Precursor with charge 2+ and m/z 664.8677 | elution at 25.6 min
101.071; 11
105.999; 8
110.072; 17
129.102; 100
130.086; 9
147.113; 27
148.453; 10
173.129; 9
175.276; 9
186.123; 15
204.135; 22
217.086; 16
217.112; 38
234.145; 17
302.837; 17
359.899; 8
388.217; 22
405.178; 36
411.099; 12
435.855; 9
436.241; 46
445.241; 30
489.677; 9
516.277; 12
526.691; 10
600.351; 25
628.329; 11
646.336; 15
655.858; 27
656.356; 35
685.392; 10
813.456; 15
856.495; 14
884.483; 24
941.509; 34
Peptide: RLSGLSAQAGPSGK, good
Modifications: none
Molecular formula: C55H97N19O19
Precursor mass error: +0.0 ppm
Explained intensity: 56%
Bond coverage: 6 of 13
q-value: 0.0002
Protein: Calcineurin-binding protein cabin-1 (Cabin1, G3X8Q1)
Protein's organism: Mus musculus
Identified fragments:
y1: 147.113
y2: 204.135
y4: 388.217
y5: 445.241
y6: 516.277
b7: 685.392
b8: 813.456
b9: 884.483
b10: 941.509
y1-H2O: 129.102
y1-NH3: 130.086
y2-H2O: 186.123
a9: 856.495
precursor-H2O^2: 655.858
precursor-NH3^2: 656.356
immonium Q: 101.071

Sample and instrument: The sample material stems from Mus musculus. Sample conditions: strain: NRAS-mutated mouse melanoma cells; material: cultured melanoma cells; medium: HAM F-12 with 10% fetal bovine serum; extract: anti-ARAF immunoprecipitation, on-bead tryptic digest. enzyme=trypsin. Instrument: Q Exactive HF-X, HCD.